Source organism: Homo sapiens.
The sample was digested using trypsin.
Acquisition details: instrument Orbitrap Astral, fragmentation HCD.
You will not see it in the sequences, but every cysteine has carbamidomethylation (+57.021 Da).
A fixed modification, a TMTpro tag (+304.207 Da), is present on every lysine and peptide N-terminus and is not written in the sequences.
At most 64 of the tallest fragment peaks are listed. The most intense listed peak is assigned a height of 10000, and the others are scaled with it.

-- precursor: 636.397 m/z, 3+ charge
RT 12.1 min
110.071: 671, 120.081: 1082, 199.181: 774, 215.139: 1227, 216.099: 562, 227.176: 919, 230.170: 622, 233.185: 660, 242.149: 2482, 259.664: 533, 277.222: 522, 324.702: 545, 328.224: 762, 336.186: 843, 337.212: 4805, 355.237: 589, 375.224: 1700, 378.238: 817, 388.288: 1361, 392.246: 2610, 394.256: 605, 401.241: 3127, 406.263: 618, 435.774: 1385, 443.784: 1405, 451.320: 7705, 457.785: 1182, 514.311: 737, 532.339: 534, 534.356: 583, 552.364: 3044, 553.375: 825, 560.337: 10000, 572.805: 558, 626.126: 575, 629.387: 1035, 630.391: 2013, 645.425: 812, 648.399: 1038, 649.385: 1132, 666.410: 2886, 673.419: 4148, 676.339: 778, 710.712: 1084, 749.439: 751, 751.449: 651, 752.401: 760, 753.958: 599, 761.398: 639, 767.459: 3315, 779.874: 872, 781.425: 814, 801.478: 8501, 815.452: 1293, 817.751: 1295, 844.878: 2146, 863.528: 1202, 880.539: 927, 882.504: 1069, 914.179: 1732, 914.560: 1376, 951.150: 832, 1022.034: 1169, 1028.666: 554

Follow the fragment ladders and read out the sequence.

For the precursor at m/z 636.397 in charge state 3+, the neutral mass is 1906.169 Da.

Beginning at water plus a proton (19.018), read the y ions from the C-terminus:
y1 451.320: +432.302 = K(+304.21)
y2 552.364: +101.044 = T
y3 666.410: +114.046 = N
y4 767.459: +101.049 = T
y5 880.539: +113.080 = L/I
Subtract the last y ion from the whole peptide (MH+): 1026.64 = a gap, left open

b series, read from the N-terminus, beginning at a proton (1.007):
b1 392.246: +391.239 = S with the terminal +304.21
b3 560.337: +168.091 = possibly A + P (order not shown)
b4 673.419: +113.082 = L/I
b5 801.478: +128.059 = Q
b6 914.560: +113.082 = L/I

Given the precursor mass, the b ion at 914.560 and the y ion at 880.539 break bonds that are 113.08 apart: L/I

Reading, N- to C-terminus: S<gap 168.091>LQLLLTNTK (unresolved stretches are given as masses). Read L as L or I.

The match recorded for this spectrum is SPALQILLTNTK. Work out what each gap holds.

168.091 = PA (calculated 168.090)
Whole peptide: calculated 1906.175 Da, measured 1906.169.

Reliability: 99%
What each peak is:
- 199.181: int IL-CO
- 215.139: int LT
- 216.099: int TN
- 227.176: int IL
- 242.149: int LQ
- 324.702: y3-H2O²⁺
- 328.224: int LLT
- 375.224: y4-H2O²⁺
- 392.246: b1
- 451.320: y1
- 532.339: a3
- 534.356: y2-H2O
- 552.364: y2
- 560.337: b3
- 630.391: precursor-H2O³⁺
- 645.425: a4
- 648.399: y3-H2O
- 649.385: y3-NH3
- 666.410: y3
- 673.419: b4
- 749.439: y4-H2O
- 767.459: y4
- 801.478: b5
- 880.539: y5
- 914.560: b6